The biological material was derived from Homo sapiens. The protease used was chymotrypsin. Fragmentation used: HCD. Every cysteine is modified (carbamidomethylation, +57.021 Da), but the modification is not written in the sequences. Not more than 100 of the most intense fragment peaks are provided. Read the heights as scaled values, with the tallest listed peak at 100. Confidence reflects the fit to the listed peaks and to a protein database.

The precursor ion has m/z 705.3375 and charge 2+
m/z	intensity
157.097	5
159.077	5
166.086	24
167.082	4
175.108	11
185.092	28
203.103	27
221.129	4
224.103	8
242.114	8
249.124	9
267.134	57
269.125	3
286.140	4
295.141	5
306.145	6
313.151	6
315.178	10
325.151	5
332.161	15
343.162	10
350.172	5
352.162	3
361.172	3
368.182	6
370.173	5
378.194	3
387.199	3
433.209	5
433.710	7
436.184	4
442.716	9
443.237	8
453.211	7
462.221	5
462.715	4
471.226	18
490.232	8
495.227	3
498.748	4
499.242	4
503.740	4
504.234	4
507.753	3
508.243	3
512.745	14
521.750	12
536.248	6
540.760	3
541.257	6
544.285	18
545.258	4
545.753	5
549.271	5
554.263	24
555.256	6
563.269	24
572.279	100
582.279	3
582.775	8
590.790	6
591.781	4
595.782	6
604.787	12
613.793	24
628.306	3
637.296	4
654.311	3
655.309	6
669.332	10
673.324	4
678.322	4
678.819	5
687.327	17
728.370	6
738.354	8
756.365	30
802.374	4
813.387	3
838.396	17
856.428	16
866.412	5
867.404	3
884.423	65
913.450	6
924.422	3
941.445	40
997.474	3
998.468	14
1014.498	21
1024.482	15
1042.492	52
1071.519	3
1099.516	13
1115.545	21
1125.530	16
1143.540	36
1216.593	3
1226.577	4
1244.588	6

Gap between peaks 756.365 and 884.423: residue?
The peaks are 128.058 apart, matching glutamine (Q) with residue mass 128.059.

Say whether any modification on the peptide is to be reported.
No, there is none to report.

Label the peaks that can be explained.
572.279 -> b5, 884.423 -> b8, 267.134 -> y2, 1042.492 -> b10, 941.445 -> b9, 1143.540 -> b11, 756.365 -> b7, 185.092 -> internal PS, 203.103 -> internal TT, 166.086 -> y1, 563.269 -> b11-18^2, 613.793 -> b12-18^2, 1014.498 -> a10, 1115.545 -> a11, 544.285 -> a5, 471.226 -> b9^2, 838.396 -> y8, 1125.530 -> b11-18, 856.428 -> a8, 1024.482 -> b10-18, 512.745 -> b10-18^2, 521.750 -> b10^2, 175.108 -> internal TT-28, 669.332 -> b6, 315.178 -> b3, 249.124 -> y2-18, 442.716 -> b8^2, 443.237 -> b4, 738.354 -> b7-18, 433.710 -> b8-18^2, 728.370 -> a7, 368.182 -> y3, 313.151 -> internal PSQ, 913.450 -> a9, 1244.588 -> b12, 555.256 -> b5-17, 866.412 -> b8-18, 295.141 -> internal PSQ-18, 159.077 -> b2, 350.172 -> y3-18, 157.097 -> internal PS-28, 462.221 -> b9-18^2, 370.173 -> b7-17^2, 1226.577 -> b12-18, 167.082 -> internal PS-18, 462.715 -> b9-17^2, 654.311 -> y6, 867.404 -> b8-17, 1216.593 -> a12, 924.422 -> b9-17, 508.243 -> y5-18, 361.172 -> internal GTTT

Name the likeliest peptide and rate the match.
ASRQEPSQGTTTF
Reliability: 99%
Alternative assignments: n/a

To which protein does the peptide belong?
Immunoglobulin heavy constant alpha 1 (IGHA1, P01876), residues 280 to 292.

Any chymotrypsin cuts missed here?
It has none.